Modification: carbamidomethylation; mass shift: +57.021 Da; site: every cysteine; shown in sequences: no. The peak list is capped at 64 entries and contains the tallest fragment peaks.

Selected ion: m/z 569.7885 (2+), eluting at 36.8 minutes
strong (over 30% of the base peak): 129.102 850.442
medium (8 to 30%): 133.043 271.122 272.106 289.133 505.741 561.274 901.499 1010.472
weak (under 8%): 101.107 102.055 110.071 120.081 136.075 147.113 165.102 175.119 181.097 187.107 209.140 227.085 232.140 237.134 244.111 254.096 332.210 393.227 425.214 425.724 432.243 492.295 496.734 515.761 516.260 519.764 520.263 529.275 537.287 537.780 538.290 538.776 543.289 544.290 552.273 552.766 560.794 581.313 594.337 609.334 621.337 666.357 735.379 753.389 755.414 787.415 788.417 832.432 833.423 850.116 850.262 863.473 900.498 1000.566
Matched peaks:
175.119 y1 +R
425.214 y3 +SY
609.334 y5 +AL
666.357 y6 +G
753.389 y7 +S
850.442 y8 +P
425.724 y8++
1010.472 y9 +C
505.741 y9++
289.133 b2 +KC
735.379 y7-H2O
832.432 y8-H2O
833.423 y8-NH3
496.734 y9-H2O++
271.122 b2-H2O
272.106 b2-NH3
101.107 a1
561.274 prec-NH3++
133.043 imm C(cam)
136.075 imm Y
Possible sequences: {"KCPSGALSYR": "99%"}
Precursor error: +2.1 ppm | Matched intensity: 59% | Bonds covered: 7 of 9 | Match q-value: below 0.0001 | Precursor neutral mass: 1137.562 Da
Likely co-fragmented peptide: EM[Oxidation]KNEVAFR, 2+, precursor 570.28. Ions: y3 393.227, y4 492.295, y5 621.337, y7 863.473

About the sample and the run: Cleaved with trypsin. The instrument was Orbitrap Exploris 480, and the fragmentation method was HCD.